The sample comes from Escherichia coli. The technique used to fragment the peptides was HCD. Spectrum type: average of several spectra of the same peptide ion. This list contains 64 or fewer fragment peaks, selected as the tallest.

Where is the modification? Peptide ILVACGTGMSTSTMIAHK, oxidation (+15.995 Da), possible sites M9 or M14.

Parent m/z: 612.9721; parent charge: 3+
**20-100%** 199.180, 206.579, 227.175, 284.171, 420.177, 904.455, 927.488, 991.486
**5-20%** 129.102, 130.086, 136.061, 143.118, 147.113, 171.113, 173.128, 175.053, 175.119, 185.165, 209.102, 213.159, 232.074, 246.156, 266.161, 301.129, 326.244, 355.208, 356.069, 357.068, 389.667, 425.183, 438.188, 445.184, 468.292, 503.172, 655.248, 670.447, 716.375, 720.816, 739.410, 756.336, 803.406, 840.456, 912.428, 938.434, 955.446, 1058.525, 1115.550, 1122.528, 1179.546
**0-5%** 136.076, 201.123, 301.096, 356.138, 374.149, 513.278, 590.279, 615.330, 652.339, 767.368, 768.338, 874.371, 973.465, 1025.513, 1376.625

M14 fits y_7 at 803.406, y_8 at 904.455 and y_9 at 991.486; the alternative, M9, fails to. M14 is the site: ILVACGTGMSTSTM(ox)IAHK.

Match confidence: 99%
Explained peaks: 147.113 y_1 | 284.171 y_2 | 355.208 y_3 | 468.292 y_4 | 615.330 y_5 | 716.375 y_6 | 803.406 y_7 | 904.455 y_8 | 991.486 y_9 | 1122.528 y_10 | 1179.546 y_11 | 590.279 y_11++ | 720.816 y_14++ | 756.336 y_15++ | 227.175 b_2 | 326.244 b_3 | 129.102 y_1-H2O | 130.086 y_1-NH3 | 266.161 y_2-H2O | 739.410 y_7-CH4SO | 840.456 y_8-CH4SO | 927.488 y_9-CH4SO | 1058.525 y_10-CH4SO | 1115.550 y_11-CH4SO | 1376.625 y_14-CH4SO | 199.180 a_2 | 143.118 internal VA-CO | 171.113 internal VA | 175.053 internal AC | 185.165 internal LV-CO | 209.102 internal AH | 213.159 internal LV | 232.074 internal ACG